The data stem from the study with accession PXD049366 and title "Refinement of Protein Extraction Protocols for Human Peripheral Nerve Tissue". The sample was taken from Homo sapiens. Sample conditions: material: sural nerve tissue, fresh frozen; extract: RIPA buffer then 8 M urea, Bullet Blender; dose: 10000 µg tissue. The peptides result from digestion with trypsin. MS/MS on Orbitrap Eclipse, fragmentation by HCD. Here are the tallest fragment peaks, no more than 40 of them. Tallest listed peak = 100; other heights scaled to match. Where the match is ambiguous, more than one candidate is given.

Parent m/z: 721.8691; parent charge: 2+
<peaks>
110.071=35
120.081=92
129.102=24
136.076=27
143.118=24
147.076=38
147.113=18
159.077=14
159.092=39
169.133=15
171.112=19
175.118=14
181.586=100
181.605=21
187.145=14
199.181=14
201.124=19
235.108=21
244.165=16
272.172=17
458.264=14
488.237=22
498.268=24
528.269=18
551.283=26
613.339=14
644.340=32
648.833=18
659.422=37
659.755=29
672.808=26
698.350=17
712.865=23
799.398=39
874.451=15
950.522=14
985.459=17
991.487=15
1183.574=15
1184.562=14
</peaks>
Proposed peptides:
#1 VASSLWTFSFGLGA (confidence 0.99)
Modifications: none
Precursor mass error: -0.4 ppm
Bonds covered: 7 of 13
From protein: Amine oxidase [copper-containing] 3 (AOC3, Q16853)
Position in protein: 330-343
Organism: Homo sapiens
Cleavage: one end was not made by the enzyme
Order not fixed by the main ion series: V1-A2, S3-L5, S9-G11, G13-A14
Peaks accounted for: 120.081 imm F; 143.118 a2; 147.076 y2; 159.077 internal AS; 159.092 imm W; 171.112 b2; 201.124 internal SL; 235.108 internal FS; 458.264 b5; 551.283 y6; 644.340 b6; 698.350 y7; 712.865 p-H2O^2+; 799.398 y8; 874.451 b8-H2O; 1183.574 b11